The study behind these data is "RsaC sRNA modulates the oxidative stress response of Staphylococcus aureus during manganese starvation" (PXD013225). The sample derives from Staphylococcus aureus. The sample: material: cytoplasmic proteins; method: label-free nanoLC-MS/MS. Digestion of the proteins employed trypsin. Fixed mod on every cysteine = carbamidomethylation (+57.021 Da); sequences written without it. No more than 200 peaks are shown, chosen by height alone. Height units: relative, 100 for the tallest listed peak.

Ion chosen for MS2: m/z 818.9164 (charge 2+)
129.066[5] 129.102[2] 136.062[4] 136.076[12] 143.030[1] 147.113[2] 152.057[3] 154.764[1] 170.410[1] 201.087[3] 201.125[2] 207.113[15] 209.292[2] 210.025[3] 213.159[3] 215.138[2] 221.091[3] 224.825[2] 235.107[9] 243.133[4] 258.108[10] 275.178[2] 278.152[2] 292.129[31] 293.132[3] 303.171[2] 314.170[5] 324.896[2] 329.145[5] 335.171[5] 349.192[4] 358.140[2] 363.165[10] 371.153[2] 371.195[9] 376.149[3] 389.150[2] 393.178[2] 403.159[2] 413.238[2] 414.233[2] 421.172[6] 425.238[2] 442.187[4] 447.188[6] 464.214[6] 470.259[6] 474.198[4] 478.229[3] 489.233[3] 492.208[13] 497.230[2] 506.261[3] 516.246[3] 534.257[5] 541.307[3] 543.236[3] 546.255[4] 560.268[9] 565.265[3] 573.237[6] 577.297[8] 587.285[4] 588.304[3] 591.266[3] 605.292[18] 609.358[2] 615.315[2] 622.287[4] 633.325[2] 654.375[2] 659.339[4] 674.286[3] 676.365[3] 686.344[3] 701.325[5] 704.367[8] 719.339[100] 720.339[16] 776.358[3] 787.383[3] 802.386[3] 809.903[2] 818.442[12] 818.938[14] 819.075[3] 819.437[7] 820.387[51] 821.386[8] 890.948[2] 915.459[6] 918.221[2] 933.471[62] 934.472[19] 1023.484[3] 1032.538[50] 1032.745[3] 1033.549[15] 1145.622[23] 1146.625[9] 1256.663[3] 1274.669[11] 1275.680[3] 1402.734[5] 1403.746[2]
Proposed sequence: AYGAELVLTPGSEAMK (99%)
PTMs: none
Formula: C72H117N17O24S
Precursor error: +0.3 ppm
Matched intensity: 71%
Backbone bonds with an ion: 13 of 15
Protein: Cysteine synthase (cysK, P63870)
Protein's organism: Staphylococcus aureus
Stretches of unproven order: A1-Y2, L8-T9
Peak assignments: 129.066 int(GA), 129.102 y1-H2O, 136.076 immonium Y, 147.113 y1, 201.087 int(AE), 207.113 a2, 213.159 int(LV), 215.138 int(LT), 221.091 int(YG), 235.107 b2, 243.133 int(EL), 258.108 int(GAE), 278.152 y2, 292.129 b3, 293.132 b3 isotope, 314.170 int(AEL), 335.171 a4, 349.192 y3, 363.165 b4, 371.153 int(PGSE), 371.195 int(GAEL), 413.238 int(AELV), 421.172 int(YGAE), 464.214 a5, 474.198 b5-H2O, 478.229 y4, 492.208 b5, 565.265 y5, 573.237 int(PGSEAM), 577.297 a6, 587.285 b6-H2O, 605.292 b6, 622.287 y6, 676.365 a7, 686.344 b7-H2O, 701.325 y7-H2O, 704.367 b7, 719.339 y7, 720.339 y7 isotope, 802.386 y8-H2O, 809.903 precursor-H2O++, 915.459 y9-H2O, 933.471 y9, 934.472 y9 isotope, 1032.538 y10, 1033.549 y10 isotope, 1145.622 y11, 1146.625 y11 isotope, 1256.663 y12-H2O, 1274.669 y12, 1275.680 y12 isotope, 1402.734 y14, 1403.746 y14 isotope